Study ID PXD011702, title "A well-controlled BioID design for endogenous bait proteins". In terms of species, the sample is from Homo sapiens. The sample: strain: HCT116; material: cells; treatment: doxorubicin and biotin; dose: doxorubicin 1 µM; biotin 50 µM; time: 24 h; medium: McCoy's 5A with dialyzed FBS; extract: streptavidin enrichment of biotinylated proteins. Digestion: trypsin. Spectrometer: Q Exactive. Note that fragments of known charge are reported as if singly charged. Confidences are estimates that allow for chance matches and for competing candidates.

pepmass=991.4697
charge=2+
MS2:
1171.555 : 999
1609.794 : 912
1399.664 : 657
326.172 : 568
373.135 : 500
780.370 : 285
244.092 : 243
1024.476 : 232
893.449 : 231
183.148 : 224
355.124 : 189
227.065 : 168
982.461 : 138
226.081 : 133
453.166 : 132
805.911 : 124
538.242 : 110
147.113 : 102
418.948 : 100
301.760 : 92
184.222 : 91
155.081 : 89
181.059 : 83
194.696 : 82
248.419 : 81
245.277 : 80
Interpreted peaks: 147.113 -> y1 | 226.081 -> b2-H2O | 227.065 -> b2-NH3 | 244.092 -> b2 | 326.172 -> internal PID | 355.124 -> b3-H2O | 373.135 -> b3 | 453.166 -> b4-NH3 | 538.242 -> y4 | 780.370 -> y6 | 893.449 -> y7 | 982.461 -> precursor-H2O++ | 1024.476 -> y8 | 1171.555 -> y9 | 1399.664 -> y11 | 1609.794 -> y13
Peptide call: QDEPIDLFMIEIMEMK [99%]
Modified residues: none; Precursor mass error: +0.1 ppm; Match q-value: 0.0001; Protein match: T-complex protein 1 subunit zeta (CCT6A, P40227); Protein positions: 182-197; Taxon: Homo sapiens; Observed mass: 1980.925 Da